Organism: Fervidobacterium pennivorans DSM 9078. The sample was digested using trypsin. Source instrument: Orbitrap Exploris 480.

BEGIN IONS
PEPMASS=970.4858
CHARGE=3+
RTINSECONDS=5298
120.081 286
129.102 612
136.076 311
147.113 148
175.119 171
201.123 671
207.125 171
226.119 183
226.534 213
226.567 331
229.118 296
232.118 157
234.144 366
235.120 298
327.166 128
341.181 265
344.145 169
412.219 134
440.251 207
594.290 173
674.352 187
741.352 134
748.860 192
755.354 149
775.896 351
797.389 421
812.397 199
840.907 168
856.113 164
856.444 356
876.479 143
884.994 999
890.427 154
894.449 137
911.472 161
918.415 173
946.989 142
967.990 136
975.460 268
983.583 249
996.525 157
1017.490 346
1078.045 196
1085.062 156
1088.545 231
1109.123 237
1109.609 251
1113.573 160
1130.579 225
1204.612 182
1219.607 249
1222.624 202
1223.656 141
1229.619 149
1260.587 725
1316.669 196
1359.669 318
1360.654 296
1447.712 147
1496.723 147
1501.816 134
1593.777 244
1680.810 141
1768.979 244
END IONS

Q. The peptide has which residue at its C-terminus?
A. Lysine, written K.

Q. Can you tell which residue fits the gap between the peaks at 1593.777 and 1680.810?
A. Observed difference: 87.033. Matching residue: serine (S). Residue mass: 87.032.

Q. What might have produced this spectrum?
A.
- DIDPDKAYVIVSPHVGDIYAFC[Carbamidomethyl]SLSK | 0.99

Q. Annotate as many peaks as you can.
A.
immonium F: 120.081
y1-H2O: 129.102
immonium Y: 136.076
y1: 147.113
a2: 201.123
int(PH-CO): 207.125
b2: 229.118
y2: 234.144
int(PH): 235.120
int(PDK): 341.181
b3: 344.145
int(PDKA): 412.219
y5: 594.290
int(PDKAYV): 674.352
y6: 741.352
y13²⁺: 748.860
b7: 755.354
b14²⁺: 775.896
y14²⁺: 797.389
y7: 812.397
y15²⁺: 840.907
y16²⁺: 890.427
y24³⁺: 894.449
b8: 918.415
y17²⁺: 946.989
b18²⁺: 967.990
y8: 975.460
y18²⁺: 996.525
b9: 1017.490
y19²⁺: 1078.045
b20²⁺: 1085.062
y9: 1088.545
y20²⁺: 1113.573
b10: 1130.579
b11: 1229.619
y11: 1260.587
b12: 1316.669
y12: 1359.669
y13: 1496.723
y14: 1593.777
y15: 1680.810